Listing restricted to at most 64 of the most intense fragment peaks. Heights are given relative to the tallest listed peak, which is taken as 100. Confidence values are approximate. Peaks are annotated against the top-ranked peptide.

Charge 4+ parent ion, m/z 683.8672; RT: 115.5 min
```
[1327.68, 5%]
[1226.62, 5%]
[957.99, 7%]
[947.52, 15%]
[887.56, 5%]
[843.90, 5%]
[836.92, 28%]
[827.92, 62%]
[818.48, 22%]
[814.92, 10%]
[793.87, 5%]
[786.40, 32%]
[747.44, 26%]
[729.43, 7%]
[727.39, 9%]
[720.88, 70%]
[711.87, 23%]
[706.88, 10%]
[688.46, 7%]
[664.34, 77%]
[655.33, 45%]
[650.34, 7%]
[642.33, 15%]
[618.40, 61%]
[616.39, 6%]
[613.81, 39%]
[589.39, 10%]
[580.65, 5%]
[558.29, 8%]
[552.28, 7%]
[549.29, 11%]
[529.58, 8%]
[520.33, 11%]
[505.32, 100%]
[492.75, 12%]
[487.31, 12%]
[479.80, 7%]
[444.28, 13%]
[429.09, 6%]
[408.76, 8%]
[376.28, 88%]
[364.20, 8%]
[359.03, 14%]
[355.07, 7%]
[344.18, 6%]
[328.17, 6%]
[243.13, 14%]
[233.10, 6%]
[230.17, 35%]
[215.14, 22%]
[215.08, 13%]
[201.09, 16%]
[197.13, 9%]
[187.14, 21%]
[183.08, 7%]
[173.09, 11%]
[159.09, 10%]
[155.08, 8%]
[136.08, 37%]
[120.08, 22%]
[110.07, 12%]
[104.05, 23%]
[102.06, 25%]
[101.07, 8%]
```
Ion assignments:
376.28 → y1
505.32 → y2
618.40 → y3
747.44 → y4
818.48 → y5
947.52 → y6
727.39 → b4
364.20 → b4++
492.75 → b6++
549.29 → b7++
1226.62 → b8
613.81 → b8++
1327.68 → b9
664.34 → b9++
720.88 → b10++
786.40 → b11++
836.92 → b12++
957.99 → b14++
487.31 → y2-H2O
729.43 → y4-H2O
655.33 → b9-H2O++
711.87 → b10-H2O++
827.92 → b12-H2O++
173.09 → int. EA-CO
183.08 → int. EA-H2O
187.14 → int. TL-CO
197.13 → int. TL-H2O
201.09 → int. EA
215.08 → int. MT-H2O
215.14 → int. TL
233.10 → int. MT
243.13 → int. EL
344.18 → int. LET
101.07 → immonium Q
102.06 → immonium E
104.05 → immonium M
230.17 → intact tag
Hits:
1. [TMT6plex]-RPEDQELETLMTIEAELEK[TMT6plex] [secure]
Elemental formula: C112[13C]8H200N26[15N]2O41S
Calculated monoisotopic mass: 2731.4356 Da
Mass error: +1.5 ppm
Backbone bonds with an ion: 14 of 18
Order not fixed by the main ion series: R1-D4, Q5-E6

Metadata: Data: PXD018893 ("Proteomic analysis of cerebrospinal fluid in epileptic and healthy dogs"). The specimen is from Canis lupus familiaris. Sample conditions: material: cerebrospinal fluid. Proteins were proteolysed with trypsin. Acquisition was done on Q Exactive Plus.